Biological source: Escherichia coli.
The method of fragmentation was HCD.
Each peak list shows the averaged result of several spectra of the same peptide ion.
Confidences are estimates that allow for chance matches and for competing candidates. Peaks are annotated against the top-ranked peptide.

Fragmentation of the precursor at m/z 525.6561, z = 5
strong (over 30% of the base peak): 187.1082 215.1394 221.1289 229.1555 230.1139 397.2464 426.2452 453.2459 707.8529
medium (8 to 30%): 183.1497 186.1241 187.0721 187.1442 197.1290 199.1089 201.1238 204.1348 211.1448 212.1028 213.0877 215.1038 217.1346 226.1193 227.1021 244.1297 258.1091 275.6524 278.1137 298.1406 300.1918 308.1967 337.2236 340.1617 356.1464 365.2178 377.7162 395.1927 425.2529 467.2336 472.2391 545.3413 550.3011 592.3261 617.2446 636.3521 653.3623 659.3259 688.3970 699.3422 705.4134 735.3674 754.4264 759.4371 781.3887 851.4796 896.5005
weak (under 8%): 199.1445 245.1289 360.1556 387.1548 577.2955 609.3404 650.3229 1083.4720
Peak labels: 204.1348 (y2+), 688.3970 (y6+), 759.4371 (y7+), 896.5005 (y8+), 659.3259 (y11++), 707.8529 (y12++), 472.2391 (y12+++), 781.3887 (y13++), 258.1091 (b3+), 387.1548 (b4+), 186.1241 (y2-H2O+), 187.1082 (y2-NH3+), 650.3229 (y11-H2O++), 699.3422 (y12-NH3++), 230.1139 (a3+), 356.1464 (int. PEE)
Shortlist:
1) AGEEFTIDVTFPEEYHAENLKGK - 0.90
Modifications: none; Chemical formula: C118H174N28O40; Bonds covered: 9 of 22; From protein: Trigger factor (tig, P0A850); Residues the ladder does not order: A1-E3, F5-T10, E13-Y15, E18-K21, G22-K23